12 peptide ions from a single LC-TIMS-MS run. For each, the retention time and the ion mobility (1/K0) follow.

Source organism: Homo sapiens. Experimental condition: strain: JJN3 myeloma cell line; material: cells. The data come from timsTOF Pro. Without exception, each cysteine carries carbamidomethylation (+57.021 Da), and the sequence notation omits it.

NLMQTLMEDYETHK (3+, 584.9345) RT 95.6 min; 1/K0 = 0.822
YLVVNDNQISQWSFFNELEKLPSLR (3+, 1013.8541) RT 111.8 min; 1/K0 = 1.063
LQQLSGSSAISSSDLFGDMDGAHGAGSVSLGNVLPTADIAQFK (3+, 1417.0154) RT 108.4 min; 1/K0 = 1.243
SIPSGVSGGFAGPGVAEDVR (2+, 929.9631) RT 77.0 min; 1/K0 = 1.106
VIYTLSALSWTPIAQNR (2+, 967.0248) RT 103.0 min; 1/K0 = 1.143
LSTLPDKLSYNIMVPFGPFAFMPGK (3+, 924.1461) RT 112.2 min; 1/K0 = 1.004
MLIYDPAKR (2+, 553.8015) RT 51.1 min; 1/K0 = 0.904
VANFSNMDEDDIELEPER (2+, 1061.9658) RT 85.3 min; 1/K0 = 1.143
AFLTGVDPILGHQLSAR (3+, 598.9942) RT 90.4 min; 1/K0 = 0.866
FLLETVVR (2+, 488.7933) RT 80.1 min; 1/K0 = 0.836
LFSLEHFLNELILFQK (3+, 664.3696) RT 116.5 min; 1/K0 = 0.886
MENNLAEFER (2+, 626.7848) RT 60.6 min; 1/K0 = 0.907